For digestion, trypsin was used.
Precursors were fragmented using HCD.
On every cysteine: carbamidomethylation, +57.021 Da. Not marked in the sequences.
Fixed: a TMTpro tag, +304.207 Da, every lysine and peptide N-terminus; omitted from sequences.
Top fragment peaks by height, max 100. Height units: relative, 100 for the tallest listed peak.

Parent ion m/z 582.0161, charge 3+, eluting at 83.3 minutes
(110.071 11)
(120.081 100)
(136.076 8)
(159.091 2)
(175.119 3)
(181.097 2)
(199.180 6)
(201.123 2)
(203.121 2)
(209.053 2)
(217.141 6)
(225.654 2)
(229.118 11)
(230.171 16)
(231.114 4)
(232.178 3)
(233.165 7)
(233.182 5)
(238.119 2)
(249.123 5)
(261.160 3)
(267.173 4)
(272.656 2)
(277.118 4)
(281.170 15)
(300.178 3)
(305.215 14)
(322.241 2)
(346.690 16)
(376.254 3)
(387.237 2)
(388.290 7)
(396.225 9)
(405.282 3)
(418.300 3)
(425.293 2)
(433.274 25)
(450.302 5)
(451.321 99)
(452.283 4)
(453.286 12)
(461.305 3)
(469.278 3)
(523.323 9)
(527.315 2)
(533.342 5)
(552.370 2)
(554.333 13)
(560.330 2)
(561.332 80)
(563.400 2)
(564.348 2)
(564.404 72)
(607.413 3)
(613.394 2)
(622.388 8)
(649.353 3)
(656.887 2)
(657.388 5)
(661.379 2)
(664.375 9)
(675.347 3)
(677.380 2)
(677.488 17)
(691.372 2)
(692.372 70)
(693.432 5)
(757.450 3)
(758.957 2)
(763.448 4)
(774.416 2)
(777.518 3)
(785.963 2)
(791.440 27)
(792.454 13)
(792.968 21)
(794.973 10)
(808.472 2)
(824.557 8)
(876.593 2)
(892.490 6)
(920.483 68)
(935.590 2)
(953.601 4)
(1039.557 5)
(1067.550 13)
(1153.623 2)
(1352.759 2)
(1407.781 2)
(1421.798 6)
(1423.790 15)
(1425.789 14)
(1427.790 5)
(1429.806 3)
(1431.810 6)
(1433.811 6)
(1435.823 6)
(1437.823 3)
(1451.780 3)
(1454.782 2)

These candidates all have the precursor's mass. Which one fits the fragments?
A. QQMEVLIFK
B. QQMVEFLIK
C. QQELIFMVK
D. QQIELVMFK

Selected: B, QQMVEFLIK.

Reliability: 0.99
Peak annotations:
451.32	y(1)
564.40	y(2)
677.49	y(3)
824.56	y(4)
953.60	y(5)
433.27	b(1)
561.33	b(2)
692.37	b(3)
791.44	b(4)
920.48	b(5)
1067.55	b(6)
935.59	y(5)-H2O
675.35	b(3)-NH3
774.42	b(4)-NH3
405.28	a(1)
533.34	a(2)
664.38	a(3)
763.45	a(4)
892.49	a(5)
1039.56	a(6)
201.12	int. VE-CO
203.12	int. MV-CO
229.12	int. VE
231.11	int. MV
233.17	int. FL-CO
249.12	int. EF-CO
261.16	int. FL
277.12	int. EF
120.08	imm F
305.22	tag ion